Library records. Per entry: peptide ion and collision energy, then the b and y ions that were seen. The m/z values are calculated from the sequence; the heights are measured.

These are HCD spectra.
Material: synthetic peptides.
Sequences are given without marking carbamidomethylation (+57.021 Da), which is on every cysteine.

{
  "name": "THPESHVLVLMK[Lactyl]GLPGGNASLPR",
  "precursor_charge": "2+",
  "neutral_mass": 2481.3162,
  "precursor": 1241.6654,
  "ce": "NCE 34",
  "masses": [981.548, 657.368, 175.119, 771.411, 465.209, 239.114, 689.300, 1369.726, 272.172],
  "heights": [100, 57, 48, 24, 17, 12, 11, 8, 7],
  "ion": ["y10", "y6", "y1", "y8", "b4", "b2", "b6", "y13", "y2"]
}

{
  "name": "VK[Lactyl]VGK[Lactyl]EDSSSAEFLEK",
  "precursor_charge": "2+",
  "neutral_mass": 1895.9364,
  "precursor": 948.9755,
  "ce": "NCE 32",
  "masses": [300.192, 1498.691, 1597.759, 399.260, 1241.553, 536.308, 1112.511, 910.452, 656.398, 736.388, 997.484, 389.239, 456.282, 147.113, 276.155, 823.420, 665.350, 1441.669, 785.440, 721.338, 749.849, 900.467, 811.401, 1232.600],
  "heights": [100, 30, 30, 18, 12, 12, 10, 9, 8, 7, 7, 7, 6, 6, 5, 5, 5, 4, 3, 3, 2, 1, 1, 1],
  "ion": ["b2", "y13", "y14", "b3", "y11", "y4", "y10", "y8", "b5", "y6", "y9", "y3", "b4", "y1", "y2", "y7", "y5", "y12", "b6", "y12²⁺", "y13²⁺", "b7", "b14²⁺", "b11"]
}

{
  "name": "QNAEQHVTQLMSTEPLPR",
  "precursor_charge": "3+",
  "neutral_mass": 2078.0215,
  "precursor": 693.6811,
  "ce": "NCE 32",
  "masses": [799.431, 636.834, 175.119, 930.471, 482.309, 611.351, 272.172, 1043.555, 908.422, 575.286, 918.967, 314.146, 518.744, 400.219, 1272.662, 1171.614, 712.399, 571.247, 799.367, 241.658, 1036.481, 354.657, 686.369, 1371.730, 754.898, 454.715, 443.188, 975.989],
  "heights": [100, 82, 73, 54, 45, 35, 31, 24, 21, 21, 14, 13, 11, 10, 9, 9, 8, 8, 6, 6, 6, 4, 4, 4, 4, 3, 2, 2],
  "ion": ["y7", "y11²⁺", "y1", "y8", "y4", "y5", "y2", "y9", "b8", "b10²⁺", "y16²⁺", "b3", "b9²⁺", "y7²⁺", "y11", "y10", "y6", "b5", "b14²⁺", "y4²⁺", "b9", "b6²⁺", "y12²⁺", "y12", "y13²⁺", "b8²⁺", "b4", "y17²⁺"]
}

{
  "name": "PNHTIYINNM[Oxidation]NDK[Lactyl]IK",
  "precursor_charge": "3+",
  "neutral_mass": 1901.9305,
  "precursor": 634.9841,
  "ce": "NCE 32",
  "masses": [726.357, 147.113, 563.294, 689.383, 450.210, 727.371, 839.441, 363.682, 460.313, 212.103, 1064.504, 836.418, 349.162, 260.197, 950.461, 575.340, 532.756, 534.267, 475.734, 477.246, 418.713, 607.785, 953.484, 664.806, 345.195, 1067.527, 282.150, 878.920, 420.224, 225.608, 1177.588, 903.446],
  "heights": [100, 93, 65, 58, 45, 31, 27, 26, 26, 25, 24, 24, 24, 23, 22, 21, 12, 12, 10, 9, 8, 6, 6, 3, 3, 2, 2, 2, 2, 1, 1, 1],
  "ion": ["b6", "y1", "b5", "y5", "b4", "y11²⁺", "b7", "b6²⁺", "y3", "b2", "y8", "y6", "b3", "y2", "y7", "y4", "y8²⁺", "b9²⁺", "y7²⁺", "b8²⁺", "y6²⁺", "b10²⁺", "b8", "b11²⁺", "y5²⁺", "b9", "b5²⁺", "b14²⁺", "b7²⁺", "b4²⁺", "y9", "y14²⁺"]
}